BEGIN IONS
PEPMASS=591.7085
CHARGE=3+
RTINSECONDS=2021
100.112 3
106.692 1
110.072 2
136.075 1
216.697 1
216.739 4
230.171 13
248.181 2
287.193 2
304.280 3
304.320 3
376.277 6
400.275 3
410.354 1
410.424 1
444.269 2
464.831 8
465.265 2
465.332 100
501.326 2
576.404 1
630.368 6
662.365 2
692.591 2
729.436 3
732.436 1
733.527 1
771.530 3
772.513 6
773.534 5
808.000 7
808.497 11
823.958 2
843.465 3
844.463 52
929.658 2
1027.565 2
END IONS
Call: [TMT6plex]-GLTEVDPVK[TMT6plex]K[TMT6plex]
P(correct): 99%
Modified residues: a TMT 6/10/11-plex tag on the N-terminus, a TMT 6/10/11-plex tag on K9 and a TMT 6/10/11-plex tag on K10; Explained intensity: 71%; Bonds covered: 7 of 9; Precursor neutral mass: 1772.104 Da; Order taken from the database: P7-K9
Identified fragments:
y1	376.277
y4	929.658
y4²⁺	465.332
b1	287.193
b2	400.275
b3	501.326
b4	630.368
b5	729.436
b6	844.463
whole tag	230.171

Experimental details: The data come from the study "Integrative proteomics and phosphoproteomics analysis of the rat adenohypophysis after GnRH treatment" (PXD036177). Origin (species): Rattus norvegicus. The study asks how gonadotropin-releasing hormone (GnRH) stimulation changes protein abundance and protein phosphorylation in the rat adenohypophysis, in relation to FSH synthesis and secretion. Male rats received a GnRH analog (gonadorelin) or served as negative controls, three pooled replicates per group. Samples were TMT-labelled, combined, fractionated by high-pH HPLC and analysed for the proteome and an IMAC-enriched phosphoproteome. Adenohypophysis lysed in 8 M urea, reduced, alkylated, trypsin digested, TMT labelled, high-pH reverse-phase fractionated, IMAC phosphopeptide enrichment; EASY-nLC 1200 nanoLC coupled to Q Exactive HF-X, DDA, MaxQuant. Conditions of this sample: material: adenohypophysis; multiplexed conditions: negative control and GnRH (gonadorelin) treated. Proteins were subjected to digestion with trypsin. Fragmentation technique: HCD.